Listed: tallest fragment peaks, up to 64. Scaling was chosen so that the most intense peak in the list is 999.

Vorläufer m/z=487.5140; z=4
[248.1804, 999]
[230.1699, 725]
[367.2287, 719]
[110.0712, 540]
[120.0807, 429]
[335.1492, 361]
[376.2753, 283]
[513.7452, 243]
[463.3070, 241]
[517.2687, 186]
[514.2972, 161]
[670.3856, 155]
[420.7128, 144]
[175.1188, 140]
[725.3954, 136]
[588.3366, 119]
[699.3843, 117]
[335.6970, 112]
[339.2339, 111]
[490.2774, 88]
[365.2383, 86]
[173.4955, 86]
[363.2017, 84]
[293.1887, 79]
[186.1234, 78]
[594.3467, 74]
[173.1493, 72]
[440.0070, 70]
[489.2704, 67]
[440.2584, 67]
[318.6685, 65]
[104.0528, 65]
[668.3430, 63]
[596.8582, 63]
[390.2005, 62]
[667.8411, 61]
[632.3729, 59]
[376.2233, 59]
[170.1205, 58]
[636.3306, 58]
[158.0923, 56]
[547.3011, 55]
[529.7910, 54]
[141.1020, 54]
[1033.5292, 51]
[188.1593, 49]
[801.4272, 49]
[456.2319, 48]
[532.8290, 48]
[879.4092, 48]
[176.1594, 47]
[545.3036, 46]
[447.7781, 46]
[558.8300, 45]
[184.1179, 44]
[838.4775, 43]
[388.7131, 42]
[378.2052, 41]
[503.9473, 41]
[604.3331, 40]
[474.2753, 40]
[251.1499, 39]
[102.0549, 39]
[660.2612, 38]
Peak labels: 175.12 is y1 +R | 335.15 is y2 +C(+57.02) | 1033.53 is y6 | 517.27 is y6(2+) | 667.84 is y9(2+) +GML | 367.23 is b1 +(+229.16)-H | 184.12 is b1(2+) | 514.30 is b2 +F | 670.39 is b4 +VG | 335.70 is b4(2+) | 801.43 is b5 +M | 158.09 is y1-17 | 339.23 is a1 | 699.38 is internal-PEK(+229.16)D | 102.05 is immonium E | 104.05 is immonium M | 110.07 is immonium H | 120.08 is immonium F | 230.17 is whole tag | 668.34 is y9(2+)+i
Peptide call: (+229.16)-HFVGMLPEK(+229.16)DC(+57.02)R, 0.99
PTMs: a TMT 6/10/11-plex tag on the N-terminus, a TMT 6/10/11-plex tag on K9 and carbamidomethylation on C11 | Molecular formula: C80[13C]8H141N21[15N]2O22S2 | Precursor mass error: -0.2 ppm | Bond coverage: 8 of 11 | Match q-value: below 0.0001 | Precursor neutral mass: 1946.027 Da | Residues the ladder does not order: P7-D10

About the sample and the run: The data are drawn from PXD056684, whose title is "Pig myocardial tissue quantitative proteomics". The sample material stems from Sus scrofa domesticus. Recorded for this sample: strain: Large White; material: myocardial tissue. Digestion: trypsin. The fragmentation method was HCD, and the measurements were made on Orbitrap Fusion.